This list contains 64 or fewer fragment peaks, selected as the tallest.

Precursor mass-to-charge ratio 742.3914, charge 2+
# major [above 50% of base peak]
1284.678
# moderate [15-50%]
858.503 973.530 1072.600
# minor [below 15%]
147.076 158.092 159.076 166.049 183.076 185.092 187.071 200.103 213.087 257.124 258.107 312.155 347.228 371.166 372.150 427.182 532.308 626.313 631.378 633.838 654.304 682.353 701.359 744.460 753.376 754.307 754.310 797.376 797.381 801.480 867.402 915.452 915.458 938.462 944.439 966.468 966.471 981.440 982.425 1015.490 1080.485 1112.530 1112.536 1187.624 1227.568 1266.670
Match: AQPDVDGGLVGGASLK
Match confidence: secure
Mods: none | Mass error: +0.3 ppm | Matched intensity: 76% | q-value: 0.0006 | Protein match: Triosephosphate isomerase (tpiA, A0A2X0VG82) | Organism: Schaalia odontolytica | Peptide ends: one end was not made by the enzyme
Fragment annotation: {"y14": 1284.678, "y11": 973.530, "y10": 858.503, "y12": 1072.600, "y6": 532.308, "y13": 1187.624, "internal PD": 213.087, "y7": 631.378, "internal PDVD": 427.182, "b2": 200.103, "b2-17": 183.076, "internal PDV": 312.155, "y9": 801.480, "y8": 744.460, "y14-18": 1266.670, "y14-18^2": 633.838, "internal AS": 159.076, "internal PD-28": 185.092, "y3": 347.228}

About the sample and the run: In terms of species, the sample is from Schaalia odontolytica. The peptides come from proteins digested with trypsin. Note that the instrument was Orbitrap Fusion.